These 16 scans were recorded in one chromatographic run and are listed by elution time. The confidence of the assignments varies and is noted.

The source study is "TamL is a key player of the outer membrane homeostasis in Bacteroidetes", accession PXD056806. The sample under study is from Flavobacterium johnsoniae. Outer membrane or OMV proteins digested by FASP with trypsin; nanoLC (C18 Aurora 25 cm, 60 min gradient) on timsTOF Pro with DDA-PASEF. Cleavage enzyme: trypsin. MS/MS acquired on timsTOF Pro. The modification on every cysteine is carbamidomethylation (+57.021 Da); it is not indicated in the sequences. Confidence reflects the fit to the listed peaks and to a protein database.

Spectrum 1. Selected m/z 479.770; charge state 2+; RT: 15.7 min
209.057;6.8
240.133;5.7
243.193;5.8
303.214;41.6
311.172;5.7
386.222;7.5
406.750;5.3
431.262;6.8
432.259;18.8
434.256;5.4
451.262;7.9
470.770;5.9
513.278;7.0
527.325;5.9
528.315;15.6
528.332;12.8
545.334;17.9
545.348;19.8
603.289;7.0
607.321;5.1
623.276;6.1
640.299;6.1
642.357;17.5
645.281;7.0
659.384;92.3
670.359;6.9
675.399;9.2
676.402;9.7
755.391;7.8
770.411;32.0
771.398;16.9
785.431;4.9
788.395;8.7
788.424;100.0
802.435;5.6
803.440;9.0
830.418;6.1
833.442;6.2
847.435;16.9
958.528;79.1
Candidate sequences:
1) GLENLEKR - confident
Bonds covered: 6 of 7; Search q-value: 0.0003; Protein: Putative cysteine ligase BshC (bshC, A5F9Z4); Protein positions: 455-462; Measured neutral mass: 957.525 Da
What each peak is: 303.21 -> y2 +KR, 432.26 -> y3 +E, 545.33 -> y4 +L, 659.38 -> y5 +N, 788.42 -> y6 +E, 451.26 -> y7^2 +L, 527.33 -> y4-H2O, 528.32 -> y4-NH3, 642.36 -> y5-NH3, 770.41 -> y6-H2O, 771.40 -> y6-NH3, 470.77 -> prec-H2O^2, 958.53 -> prec

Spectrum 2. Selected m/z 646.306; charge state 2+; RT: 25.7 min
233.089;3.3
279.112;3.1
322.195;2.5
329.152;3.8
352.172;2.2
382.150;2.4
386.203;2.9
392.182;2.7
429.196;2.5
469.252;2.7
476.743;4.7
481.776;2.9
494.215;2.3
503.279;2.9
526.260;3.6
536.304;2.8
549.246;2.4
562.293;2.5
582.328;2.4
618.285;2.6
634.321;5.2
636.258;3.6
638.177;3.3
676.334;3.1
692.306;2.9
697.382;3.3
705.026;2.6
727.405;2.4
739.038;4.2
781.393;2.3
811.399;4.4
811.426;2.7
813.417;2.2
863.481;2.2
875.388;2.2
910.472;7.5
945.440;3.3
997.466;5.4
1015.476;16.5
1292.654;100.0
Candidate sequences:
1) SMYVNDLAHNK - probable
Bonds covered: 4 of 10; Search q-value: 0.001; Protein: Undecaprenyl-phosphate galactose phosphotransferase/putative colanic acid biosysnthesis UDP-glucose lipid carrier transferase (SAMN05444388_102575, A0A1M5JL24); Protein positions: 335-345; Measured neutral mass: 1290.597 Da
What each peak is: 469.25 -> y4, 582.33 -> y5 +L, 811.40 -> y7 +ND, 910.47 -> y8 +V, 382.15 -> b3 +SMY

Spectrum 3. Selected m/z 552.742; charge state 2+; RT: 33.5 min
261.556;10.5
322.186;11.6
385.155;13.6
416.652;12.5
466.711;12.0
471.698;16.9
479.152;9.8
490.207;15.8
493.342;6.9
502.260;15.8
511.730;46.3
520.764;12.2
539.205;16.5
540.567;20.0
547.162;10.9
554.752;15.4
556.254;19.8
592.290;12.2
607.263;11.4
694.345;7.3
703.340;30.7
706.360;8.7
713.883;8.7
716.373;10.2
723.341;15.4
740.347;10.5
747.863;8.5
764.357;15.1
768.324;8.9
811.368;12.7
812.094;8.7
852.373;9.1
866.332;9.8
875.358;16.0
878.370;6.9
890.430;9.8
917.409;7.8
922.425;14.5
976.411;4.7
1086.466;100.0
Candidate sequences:
1) QTGDFSM[+15.9949]FR - probable
Bonds covered: 4 of 8; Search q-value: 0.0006; Measured neutral mass: 1103.469 Da
What each peak is: 322.19 -> y2 +FR, 556.25 -> y4 +SM[+15.9949], 875.36 -> y7 +GDF, 976.41 -> y8 +T, 811.37 -> y7-CH4SO

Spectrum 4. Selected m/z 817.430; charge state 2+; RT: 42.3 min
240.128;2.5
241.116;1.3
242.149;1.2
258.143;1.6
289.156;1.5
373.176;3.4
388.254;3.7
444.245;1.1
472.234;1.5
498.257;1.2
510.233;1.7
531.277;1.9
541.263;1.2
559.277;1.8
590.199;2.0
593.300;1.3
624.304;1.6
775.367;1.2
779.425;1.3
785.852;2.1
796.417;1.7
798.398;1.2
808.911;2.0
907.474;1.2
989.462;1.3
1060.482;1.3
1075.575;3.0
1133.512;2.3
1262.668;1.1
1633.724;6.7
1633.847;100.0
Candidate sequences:
1) KEDVSPAQYDLIQK - confident
Bonds covered: 8 of 13; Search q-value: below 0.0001; Protein: Uncharacterized protein (Fjoh_2853, A5FFZ4); Protein positions: 25-38; Measured neutral mass: 1632.845 Da
What each peak is: 388.25 -> y3 +IQK, 779.43 -> y6 +YDL, 907.47 -> y7 +Q, 1075.58 -> y9 +PA, 258.14 -> b2 +KE, 373.18 -> b3 +D, 472.23 -> b4 +V, 559.28 -> b5 +S, 1133.51 -> b10, 241.12 -> b2-NH3, 541.26 -> b5-H2O, 444.25 -> a4, 531.28 -> a5, 808.91 -> prec-NH3^2

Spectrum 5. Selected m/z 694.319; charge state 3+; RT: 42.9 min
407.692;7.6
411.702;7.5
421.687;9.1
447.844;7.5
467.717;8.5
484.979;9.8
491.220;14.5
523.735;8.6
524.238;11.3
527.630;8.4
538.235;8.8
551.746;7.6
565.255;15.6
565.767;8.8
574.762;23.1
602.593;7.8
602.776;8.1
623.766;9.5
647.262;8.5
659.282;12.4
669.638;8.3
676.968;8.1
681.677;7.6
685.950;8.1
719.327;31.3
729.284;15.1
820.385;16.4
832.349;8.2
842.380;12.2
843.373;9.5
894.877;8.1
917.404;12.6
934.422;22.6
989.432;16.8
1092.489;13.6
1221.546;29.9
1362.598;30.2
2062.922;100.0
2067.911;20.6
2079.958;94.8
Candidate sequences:
1) NGGRNDDLFGTNTDLNDSR - probable
Bonds covered: 8 of 18; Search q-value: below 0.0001; Protein: LPS-assembly protein LptD central domain-containing protein (SAMN05444388_10256, A0A1M5IDV9); Protein positions: 775-793; Measured neutral mass: 2079.935 Da
What each peak is: 491.22 -> y4, 719.33 -> y6 +DL, 820.39 -> y7 +T, 934.42 -> y8 +N, 467.72 -> y8^2, 1092.49 -> y10 +GT, 729.28 -> b7, 842.38 -> b8 +L, 421.69 -> b8^2, 989.43 -> b9 +F, 523.74 -> b10^2 +G, 1362.60 -> b13 +TNT, 917.40 -> y8-NH3, 538.24 -> y10-NH3^2, 1221.55 -> y11-H2O, 565.26 -> b11-H2O^2, 524.24 -> b10^2 M+1

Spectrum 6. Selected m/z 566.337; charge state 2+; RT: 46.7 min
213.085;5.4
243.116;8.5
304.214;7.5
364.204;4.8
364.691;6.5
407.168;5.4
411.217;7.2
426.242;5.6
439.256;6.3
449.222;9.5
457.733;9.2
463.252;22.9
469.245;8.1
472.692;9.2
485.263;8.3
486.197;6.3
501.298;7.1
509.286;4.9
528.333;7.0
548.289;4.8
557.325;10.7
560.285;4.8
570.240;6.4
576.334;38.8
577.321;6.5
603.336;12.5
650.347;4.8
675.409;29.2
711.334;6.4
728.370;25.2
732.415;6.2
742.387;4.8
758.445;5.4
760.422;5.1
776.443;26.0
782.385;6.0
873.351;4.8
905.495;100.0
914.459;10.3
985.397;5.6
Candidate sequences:
1) LLETVITQSK - confident
Bonds covered: 5 of 9; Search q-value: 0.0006; Measured neutral mass: 1130.659 Da
What each peak is: 463.25 -> y4, 576.33 -> y5 +I, 675.41 -> y6 +V, 776.44 -> y7 +T, 905.50 -> y8 +E, 758.45 -> y7-H2O, 439.26 -> b4-H2O, 557.33 -> prec-H2O^2

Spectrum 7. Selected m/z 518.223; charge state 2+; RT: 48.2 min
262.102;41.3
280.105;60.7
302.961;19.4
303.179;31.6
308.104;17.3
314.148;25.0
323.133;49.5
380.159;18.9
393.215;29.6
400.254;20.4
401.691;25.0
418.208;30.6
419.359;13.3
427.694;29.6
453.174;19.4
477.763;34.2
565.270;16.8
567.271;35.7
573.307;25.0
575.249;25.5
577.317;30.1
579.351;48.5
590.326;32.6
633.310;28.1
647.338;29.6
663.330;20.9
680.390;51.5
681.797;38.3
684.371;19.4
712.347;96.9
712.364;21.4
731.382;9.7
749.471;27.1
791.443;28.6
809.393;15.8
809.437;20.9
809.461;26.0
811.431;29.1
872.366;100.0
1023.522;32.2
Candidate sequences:
1) YCFFDQR - confident
Bonds covered: 5 of 6; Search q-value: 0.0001; Protein: WavE lipopolysaccharide synthesis (Fjoh_0346, A5FN41); Protein positions: 132-138; Measured neutral mass: 1034.431 Da
What each peak is: 303.18 -> y2 +QR, 418.21 -> y3 +D, 565.27 -> y4 +F, 712.35 -> y5 +F, 872.37 -> y6 +C

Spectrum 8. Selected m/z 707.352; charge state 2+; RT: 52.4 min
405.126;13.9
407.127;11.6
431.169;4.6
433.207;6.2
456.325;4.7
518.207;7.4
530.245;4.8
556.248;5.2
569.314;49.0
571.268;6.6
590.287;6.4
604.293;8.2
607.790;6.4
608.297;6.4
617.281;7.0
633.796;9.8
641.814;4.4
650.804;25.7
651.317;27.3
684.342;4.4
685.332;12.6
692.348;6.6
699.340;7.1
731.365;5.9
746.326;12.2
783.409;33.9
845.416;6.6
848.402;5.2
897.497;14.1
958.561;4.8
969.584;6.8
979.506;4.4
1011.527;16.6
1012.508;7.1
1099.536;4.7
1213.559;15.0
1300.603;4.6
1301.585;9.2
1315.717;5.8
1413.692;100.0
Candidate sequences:
1) ISDSDIVDYMKK - confident
Bonds covered: 7 of 11; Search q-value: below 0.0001; Measured neutral mass: 1412.689 Da
What each peak is: 569.31 -> y4, 684.34 -> y5 +D, 783.41 -> y6 +V, 1011.53 -> y8 +DI, 1213.56 -> y10 +DS, 1300.60 -> y11 +S, 650.80 -> y11^2, 518.21 -> b5, 641.81 -> y11-H2O^2, 1413.69 -> prec, 405.13 -> int(SDSD)

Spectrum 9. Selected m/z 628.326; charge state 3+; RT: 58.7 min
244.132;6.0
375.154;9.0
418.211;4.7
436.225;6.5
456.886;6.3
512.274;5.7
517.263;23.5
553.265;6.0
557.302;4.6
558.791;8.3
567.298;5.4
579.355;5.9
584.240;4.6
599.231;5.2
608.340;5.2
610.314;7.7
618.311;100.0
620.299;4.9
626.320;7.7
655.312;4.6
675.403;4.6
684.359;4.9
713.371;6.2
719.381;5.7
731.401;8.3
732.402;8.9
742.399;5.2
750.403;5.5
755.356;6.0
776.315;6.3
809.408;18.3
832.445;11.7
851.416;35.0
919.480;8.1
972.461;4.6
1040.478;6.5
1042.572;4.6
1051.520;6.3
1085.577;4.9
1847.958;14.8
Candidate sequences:
1) TTYKLEDLSTITSADPK - probable
Bonds covered: 6 of 16; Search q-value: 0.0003; Protein: Subtilase family protein (SAMN05444388_101751, A0A1M5H8U8); Protein positions: 197-213; Measured neutral mass: 1881.956 Da
What each peak is: 517.26 -> y5, 618.31 -> y6 +T, 731.40 -> y7 +I, 832.45 -> y8 +T, 919.48 -> y9 +S, 851.42 -> b7, 750.40 -> y14-H2O^2, 375.15 -> int(TSAD)

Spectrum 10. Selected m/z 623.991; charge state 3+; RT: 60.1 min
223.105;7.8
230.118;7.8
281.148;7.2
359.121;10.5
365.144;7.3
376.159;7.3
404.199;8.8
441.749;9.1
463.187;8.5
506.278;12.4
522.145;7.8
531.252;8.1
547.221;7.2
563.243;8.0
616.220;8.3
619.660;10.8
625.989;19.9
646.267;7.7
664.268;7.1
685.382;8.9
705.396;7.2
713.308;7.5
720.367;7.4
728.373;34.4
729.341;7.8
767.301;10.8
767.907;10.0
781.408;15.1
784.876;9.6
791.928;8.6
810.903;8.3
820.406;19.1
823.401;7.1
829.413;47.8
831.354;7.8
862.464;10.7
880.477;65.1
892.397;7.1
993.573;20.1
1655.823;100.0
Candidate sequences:
1) TIAESNNFIVLDKYDK - probable
Bonds covered: 4 of 15; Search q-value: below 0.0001; Protein: Type I restriction enzyme endonuclease subunit (Fjoh_4396, A5FBL4); Protein positions: 9-24; Measured neutral mass: 1868.951 Da
What each peak is: 781.41 -> y6, 880.48 -> y7 +V, 728.37 -> y12^2, 1655.82 -> y14 +AE, 862.46 -> y7-H2O, 713.31 -> b7-NH3, 376.16 -> int(NNF)

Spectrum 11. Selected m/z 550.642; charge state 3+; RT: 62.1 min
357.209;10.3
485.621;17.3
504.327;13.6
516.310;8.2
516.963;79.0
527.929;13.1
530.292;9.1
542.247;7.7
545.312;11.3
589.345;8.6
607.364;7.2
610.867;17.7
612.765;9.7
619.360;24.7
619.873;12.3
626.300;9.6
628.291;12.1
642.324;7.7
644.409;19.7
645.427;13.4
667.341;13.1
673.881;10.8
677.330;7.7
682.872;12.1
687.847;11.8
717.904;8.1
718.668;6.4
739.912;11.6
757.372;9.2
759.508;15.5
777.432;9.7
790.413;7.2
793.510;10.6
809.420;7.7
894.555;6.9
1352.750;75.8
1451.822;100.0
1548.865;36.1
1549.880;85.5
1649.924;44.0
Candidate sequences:
1) TPVDETLHLKDIIR - confident
Bonds covered: 9 of 13; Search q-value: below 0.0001; Protein: Glutamate--tRNA ligase (gltX, A5FL73); Protein positions: 166-179; Measured neutral mass: 1648.904 Da
What each peak is: 516.31 -> y4, 644.41 -> y5 +K, 894.56 -> y7 +HL, 504.33 -> y8^2 +L, 619.36 -> y10^2 +ET, 1352.75 -> y11 +D, 1451.82 -> y12 +V, 1548.87 -> y13 +P, 516.96 -> y13^3, 542.25 -> b5, 717.90 -> y12-NH3^2, 1649.92 -> prec

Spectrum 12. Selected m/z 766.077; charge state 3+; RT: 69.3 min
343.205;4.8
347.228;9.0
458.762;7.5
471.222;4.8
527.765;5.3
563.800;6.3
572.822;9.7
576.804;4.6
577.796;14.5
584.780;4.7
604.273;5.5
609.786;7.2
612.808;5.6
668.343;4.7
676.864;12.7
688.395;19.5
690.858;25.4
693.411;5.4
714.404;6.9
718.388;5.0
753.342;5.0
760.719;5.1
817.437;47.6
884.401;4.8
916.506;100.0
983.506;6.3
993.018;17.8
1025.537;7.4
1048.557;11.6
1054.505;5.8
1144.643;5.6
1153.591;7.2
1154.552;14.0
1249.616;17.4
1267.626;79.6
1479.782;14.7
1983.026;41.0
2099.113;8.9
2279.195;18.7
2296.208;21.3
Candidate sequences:
1) SLLDQRPDEVNIVENNIVTK - probable
Bonds covered: 9 of 19; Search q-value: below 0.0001; Protein: P-type Zn(2+) transporter (SAMN05444388_104240, A0A1M5MP94); Protein positions: 158-177; Measured neutral mass: 2295.209 Da
What each peak is: 347.23 -> y3 +VTK, 688.40 -> y6 +NNI, 817.44 -> y7 +E, 916.51 -> y8 +V, 458.76 -> y8^2, 1983.03 -> y17, 1048.56 -> y18^2 +L, 1054.51 -> b9, 527.77 -> b9^2, 1153.59 -> b10 +V, 1267.63 -> b11 +N, 690.86 -> b12^2 +I, 1479.78 -> b13 +V, 563.80 -> y10-NH3^2, 983.51 -> y17-NH3^2, 1249.62 -> b11-H2O, 2296.21 -> prec, 471.22 -> int(ENNI)

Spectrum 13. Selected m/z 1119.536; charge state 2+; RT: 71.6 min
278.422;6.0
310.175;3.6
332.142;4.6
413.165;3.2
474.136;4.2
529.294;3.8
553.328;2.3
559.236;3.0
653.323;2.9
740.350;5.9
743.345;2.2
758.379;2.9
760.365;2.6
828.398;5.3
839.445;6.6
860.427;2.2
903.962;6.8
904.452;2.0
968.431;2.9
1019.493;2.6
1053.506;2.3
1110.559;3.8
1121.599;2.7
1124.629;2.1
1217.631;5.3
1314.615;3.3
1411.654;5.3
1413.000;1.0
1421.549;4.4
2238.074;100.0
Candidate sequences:
1) EETAPSLVQETEAISVEDYK - probable
Bonds covered: 7 of 19; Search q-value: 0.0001; Protein: Ribonucleoside-diphosphate reductase (SAMN05444388_11141, A0A1M5T9S9); Protein positions: 759-778; Measured neutral mass: 2237.057 Da
What each peak is: 310.18 -> y2 +YK, 653.32 -> y5 +VED, 740.35 -> y6 +S, 1053.51 -> y9 +EAI, 1411.65 -> y12 +QET, 904.45 -> y16^2, 1314.62 -> b12, 413.17 -> b4-H2O, 332.14 -> a3, 2238.07 -> prec

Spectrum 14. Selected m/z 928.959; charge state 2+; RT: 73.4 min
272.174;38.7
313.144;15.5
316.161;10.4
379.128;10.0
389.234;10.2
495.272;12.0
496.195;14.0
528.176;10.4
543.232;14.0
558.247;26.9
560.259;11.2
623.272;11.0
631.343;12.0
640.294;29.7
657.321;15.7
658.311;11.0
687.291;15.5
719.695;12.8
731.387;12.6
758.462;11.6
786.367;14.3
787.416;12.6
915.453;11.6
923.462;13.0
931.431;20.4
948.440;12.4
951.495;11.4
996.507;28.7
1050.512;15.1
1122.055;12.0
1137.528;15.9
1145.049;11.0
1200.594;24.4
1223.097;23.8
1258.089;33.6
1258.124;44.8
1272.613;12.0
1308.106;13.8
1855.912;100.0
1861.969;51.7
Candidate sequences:
1) ENSNIVGFSLSNTFEAK - probable
Bonds covered: 4 of 16; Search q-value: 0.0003; Measured neutral mass: 1855.903 Da
What each peak is: 996.51 -> y9, 1200.59 -> y11 +GF, 558.25 -> b5, 657.32 -> b6 +V, 948.44 -> b9 +GFS, 640.29 -> b6-NH3, 931.43 -> b9-NH3

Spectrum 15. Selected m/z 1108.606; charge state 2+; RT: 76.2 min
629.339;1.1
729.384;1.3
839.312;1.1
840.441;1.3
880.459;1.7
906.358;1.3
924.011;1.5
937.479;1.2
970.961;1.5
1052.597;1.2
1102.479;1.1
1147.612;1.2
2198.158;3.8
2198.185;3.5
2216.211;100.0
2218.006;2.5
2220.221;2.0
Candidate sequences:
1) EGIATSIGHAPIAALIDPVAGSR - possible
Measured neutral mass: 2215.197 Da
What each peak is: 729.38 -> b8, 937.48 -> b10 +HA, 1147.61 -> b12 +PI, 2216.21 -> prec

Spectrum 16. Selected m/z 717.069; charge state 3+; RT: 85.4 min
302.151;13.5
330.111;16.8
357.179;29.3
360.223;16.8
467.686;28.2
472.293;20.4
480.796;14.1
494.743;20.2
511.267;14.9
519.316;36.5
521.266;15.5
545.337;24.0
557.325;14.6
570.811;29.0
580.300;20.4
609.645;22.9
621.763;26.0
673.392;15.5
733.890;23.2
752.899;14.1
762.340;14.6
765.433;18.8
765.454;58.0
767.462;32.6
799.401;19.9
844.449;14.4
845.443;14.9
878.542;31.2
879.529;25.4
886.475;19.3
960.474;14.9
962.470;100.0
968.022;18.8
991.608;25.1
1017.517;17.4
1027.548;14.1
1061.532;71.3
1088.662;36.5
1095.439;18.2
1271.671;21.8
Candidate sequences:
1) KELMPFTDVPILFVSALTK - probable
Bonds covered: 6 of 18; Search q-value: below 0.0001; Protein: GTPase Der (der, A5FIR0); Protein positions: 317-335; Measured neutral mass: 2148.185 Da
What each peak is: 519.32 -> y5, 765.45 -> y7 +FV, 878.54 -> y8 +L, 991.61 -> y9 +I, 1088.66 -> y10 +P, 962.47 -> b8, 1061.53 -> b9 +V, 1271.67 -> b11 +PI, 886.48 -> b16-NH3^2